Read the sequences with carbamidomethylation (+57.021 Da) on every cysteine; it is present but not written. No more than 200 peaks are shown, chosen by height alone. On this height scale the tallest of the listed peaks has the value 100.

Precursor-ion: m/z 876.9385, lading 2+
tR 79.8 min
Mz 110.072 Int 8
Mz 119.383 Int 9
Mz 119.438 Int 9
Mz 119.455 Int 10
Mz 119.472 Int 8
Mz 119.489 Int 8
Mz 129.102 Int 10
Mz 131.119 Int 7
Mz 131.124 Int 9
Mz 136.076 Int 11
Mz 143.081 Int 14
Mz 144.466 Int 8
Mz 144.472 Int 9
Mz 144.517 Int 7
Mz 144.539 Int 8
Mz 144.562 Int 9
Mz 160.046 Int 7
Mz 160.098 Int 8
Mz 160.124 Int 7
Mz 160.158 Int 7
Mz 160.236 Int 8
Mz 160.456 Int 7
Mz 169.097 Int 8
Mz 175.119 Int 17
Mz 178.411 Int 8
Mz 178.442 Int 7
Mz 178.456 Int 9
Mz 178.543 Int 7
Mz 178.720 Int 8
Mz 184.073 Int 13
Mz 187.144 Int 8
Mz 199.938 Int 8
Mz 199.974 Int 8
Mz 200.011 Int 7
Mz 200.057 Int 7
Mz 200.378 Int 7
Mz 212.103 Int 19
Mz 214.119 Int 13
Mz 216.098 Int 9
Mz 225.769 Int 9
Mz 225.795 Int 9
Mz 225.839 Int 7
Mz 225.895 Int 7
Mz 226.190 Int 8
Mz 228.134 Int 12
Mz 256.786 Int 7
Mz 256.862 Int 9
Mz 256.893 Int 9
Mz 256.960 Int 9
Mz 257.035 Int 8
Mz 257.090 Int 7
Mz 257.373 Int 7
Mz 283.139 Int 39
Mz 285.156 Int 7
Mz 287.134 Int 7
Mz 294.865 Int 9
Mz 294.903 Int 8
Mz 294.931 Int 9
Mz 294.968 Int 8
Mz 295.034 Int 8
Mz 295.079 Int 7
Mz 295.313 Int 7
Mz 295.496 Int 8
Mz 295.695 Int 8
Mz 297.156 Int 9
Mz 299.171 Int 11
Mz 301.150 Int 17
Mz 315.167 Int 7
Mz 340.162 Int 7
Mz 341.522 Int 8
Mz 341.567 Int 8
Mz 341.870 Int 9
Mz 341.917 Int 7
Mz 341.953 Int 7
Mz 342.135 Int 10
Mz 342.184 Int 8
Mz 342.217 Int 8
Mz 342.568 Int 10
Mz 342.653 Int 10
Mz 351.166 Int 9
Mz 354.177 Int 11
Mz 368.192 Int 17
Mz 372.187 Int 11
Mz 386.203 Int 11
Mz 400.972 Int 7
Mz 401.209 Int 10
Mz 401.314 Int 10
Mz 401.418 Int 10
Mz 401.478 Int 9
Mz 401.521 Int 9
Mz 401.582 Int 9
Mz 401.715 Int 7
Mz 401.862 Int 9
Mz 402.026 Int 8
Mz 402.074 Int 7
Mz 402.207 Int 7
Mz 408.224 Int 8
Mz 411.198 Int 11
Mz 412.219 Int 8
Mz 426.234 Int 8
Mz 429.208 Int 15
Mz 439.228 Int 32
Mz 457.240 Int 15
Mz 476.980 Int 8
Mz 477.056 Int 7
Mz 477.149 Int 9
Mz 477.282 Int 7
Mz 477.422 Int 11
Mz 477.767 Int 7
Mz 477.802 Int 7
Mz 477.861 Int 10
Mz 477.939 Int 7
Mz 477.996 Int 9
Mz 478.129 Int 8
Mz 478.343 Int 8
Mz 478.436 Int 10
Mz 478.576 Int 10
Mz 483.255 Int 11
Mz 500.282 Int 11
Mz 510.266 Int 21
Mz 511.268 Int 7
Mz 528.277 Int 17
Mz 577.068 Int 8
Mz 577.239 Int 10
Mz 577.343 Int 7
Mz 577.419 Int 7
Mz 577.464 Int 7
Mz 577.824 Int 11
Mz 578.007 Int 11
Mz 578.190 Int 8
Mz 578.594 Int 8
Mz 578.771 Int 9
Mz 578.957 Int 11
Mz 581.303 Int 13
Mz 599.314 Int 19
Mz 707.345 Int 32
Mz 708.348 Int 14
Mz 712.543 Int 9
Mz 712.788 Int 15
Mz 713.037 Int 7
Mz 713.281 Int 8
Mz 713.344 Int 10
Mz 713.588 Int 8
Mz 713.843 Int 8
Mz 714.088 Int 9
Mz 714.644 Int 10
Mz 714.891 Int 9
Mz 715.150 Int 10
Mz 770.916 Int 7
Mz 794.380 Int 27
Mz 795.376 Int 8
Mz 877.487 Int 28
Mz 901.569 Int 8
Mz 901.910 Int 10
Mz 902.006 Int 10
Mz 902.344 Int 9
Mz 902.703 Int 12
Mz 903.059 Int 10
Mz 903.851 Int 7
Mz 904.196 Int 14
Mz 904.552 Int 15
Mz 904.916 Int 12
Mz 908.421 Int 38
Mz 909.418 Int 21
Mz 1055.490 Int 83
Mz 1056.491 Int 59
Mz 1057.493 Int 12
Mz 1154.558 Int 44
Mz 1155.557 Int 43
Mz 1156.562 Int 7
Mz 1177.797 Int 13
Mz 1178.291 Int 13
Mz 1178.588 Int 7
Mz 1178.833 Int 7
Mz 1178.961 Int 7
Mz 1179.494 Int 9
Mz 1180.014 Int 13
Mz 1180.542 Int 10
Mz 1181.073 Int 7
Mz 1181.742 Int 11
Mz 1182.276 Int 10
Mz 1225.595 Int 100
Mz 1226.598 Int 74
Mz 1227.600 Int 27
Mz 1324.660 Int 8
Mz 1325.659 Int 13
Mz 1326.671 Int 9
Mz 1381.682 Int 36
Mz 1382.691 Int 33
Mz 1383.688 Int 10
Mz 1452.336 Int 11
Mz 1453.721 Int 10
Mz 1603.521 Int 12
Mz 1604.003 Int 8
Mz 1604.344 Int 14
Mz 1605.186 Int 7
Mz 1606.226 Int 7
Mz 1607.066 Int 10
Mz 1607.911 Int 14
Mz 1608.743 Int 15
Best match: AAASAGVAVFNSPFSNSR
Confidence: confident
Chemical formula: C76H117N23O25
Calculated mass: 1751.8591 Da
Share of listed intensity explained: 40%
Bonds covered: 12 of 17
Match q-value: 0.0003
Source protein: phosphoglycerate dehydrogenase (A0A0F7SJS4)
Protein positions: 181-198
Organism: Phaffia rhodozyma
Measured neutral mass: 1751.862 Da
Order not fixed by the main ion series: P13-S17
What each peak is: b2 143.081, y1 175.119, b3 214.119, SAG internal 216.098, AGV internal 228.134, b4-H2O 283.139, ASAG internal 287.134, AGVA internal 299.171, b4 301.150, SAGV internal 315.167, b5-H2O 354.177, b5 372.187, b6-H2O 411.198, b6 429.208, a7 500.282, b7-H2O 510.266, b7-H2O iso1 511.268, b7 528.277, b8-H2O 581.303, b8 599.314, y6 707.345, y6 iso1 708.348, y7 794.380, y7 iso1 795.376, y8 908.421, y8 iso1 909.418, y9 1055.490, y9 iso1 1056.491, y9 iso2 1057.493, y10 1154.558, y10 iso1 1155.557, y10 iso2 1156.562, y11 1225.595, y11 iso1 1226.598, y11 iso2 1227.600, y12 1324.660, y12 iso1 1325.659, y12 iso2 1326.671, y13 1381.682, y13 iso1 1382.691, y13 iso2 1383.688

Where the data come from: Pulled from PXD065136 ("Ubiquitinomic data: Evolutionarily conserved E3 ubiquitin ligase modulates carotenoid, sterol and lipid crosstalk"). The biological material was derived from Phaffia rhodozyma. Sample details: strain: CBS 6938; material: cells; time: 12 h culture; extract: K-ε-GG ubiquitin remnant peptide enrichment. Proteolysis was carried out with trypsin. How were the spectra acquired? On Q Exactive HF-X, using HCD.